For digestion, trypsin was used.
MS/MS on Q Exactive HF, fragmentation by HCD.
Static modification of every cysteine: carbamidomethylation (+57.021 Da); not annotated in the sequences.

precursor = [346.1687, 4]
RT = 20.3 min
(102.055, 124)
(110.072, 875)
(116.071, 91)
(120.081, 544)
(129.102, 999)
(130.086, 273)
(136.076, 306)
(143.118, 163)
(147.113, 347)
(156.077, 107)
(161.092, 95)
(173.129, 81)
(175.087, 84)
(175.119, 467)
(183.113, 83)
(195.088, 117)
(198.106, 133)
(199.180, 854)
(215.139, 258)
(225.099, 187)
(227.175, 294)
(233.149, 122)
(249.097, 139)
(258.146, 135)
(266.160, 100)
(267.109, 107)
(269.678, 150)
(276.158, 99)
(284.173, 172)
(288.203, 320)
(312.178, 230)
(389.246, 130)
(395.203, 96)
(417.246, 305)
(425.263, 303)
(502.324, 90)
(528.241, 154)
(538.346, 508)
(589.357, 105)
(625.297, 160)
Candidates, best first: {"LNFSHGTPDEHK": "90%"}
Molecular formula: C60H88N18O20
Monoisotopic mass: 1380.6422 Da
Cleavages seen: 4 of 11
Labelled peaks: [(129.102, "y1-H2O"), (110.072, "imm. H"), (120.081, "imm. F"), (147.113, "y1"), (130.086, "y1-NH3"), (284.173, "y2"), (625.297, "y5"), (528.241, "y4"), (198.106, "y3-H2O++"), (102.055, "imm. E"), (266.160, "y2-H2O"), (395.203, "y3-H2O")]